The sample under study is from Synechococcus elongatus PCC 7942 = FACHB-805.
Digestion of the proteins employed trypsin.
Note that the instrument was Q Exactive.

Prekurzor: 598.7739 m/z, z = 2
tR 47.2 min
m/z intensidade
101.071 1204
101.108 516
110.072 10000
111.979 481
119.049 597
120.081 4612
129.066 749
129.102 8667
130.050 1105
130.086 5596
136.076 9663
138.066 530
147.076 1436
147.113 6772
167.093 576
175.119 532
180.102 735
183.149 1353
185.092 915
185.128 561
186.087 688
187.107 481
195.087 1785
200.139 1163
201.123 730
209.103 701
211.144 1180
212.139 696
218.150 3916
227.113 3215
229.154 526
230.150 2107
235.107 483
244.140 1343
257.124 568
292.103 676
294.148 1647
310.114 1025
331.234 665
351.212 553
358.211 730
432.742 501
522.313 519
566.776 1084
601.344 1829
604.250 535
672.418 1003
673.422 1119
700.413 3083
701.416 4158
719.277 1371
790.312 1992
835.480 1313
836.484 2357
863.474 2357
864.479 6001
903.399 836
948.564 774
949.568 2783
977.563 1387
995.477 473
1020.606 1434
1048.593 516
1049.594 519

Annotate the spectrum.
imm(K) = 101.108, imm(H) = 110.072, imm(F) = 120.081, y1-H2O = 129.102, y1-NH3 = 130.086, y1 = 147.113, a2 = 167.093, b2 = 195.087, y2-CH4SO = 230.150, b3-H2O = 292.103, y2 = 294.148, b3 = 310.114, prec-CH4SO²⁺ = 566.776, b5 = 604.250, b6 = 719.277, b7 = 790.312, b8 = 903.399, y9-CH4SO = 995.477

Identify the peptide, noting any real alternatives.
HGDFFDALM[+15.9949]K (99%)

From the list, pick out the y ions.
y1 and y2.

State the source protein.
Magnesium-protoporphyrin IX monomethyl ester [oxidative] cyclase (acsF, Q31LY2), residues 214 to 223.

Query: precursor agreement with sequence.
With a calculated m/z of 598.7739, the error comes to 0.0 ppm.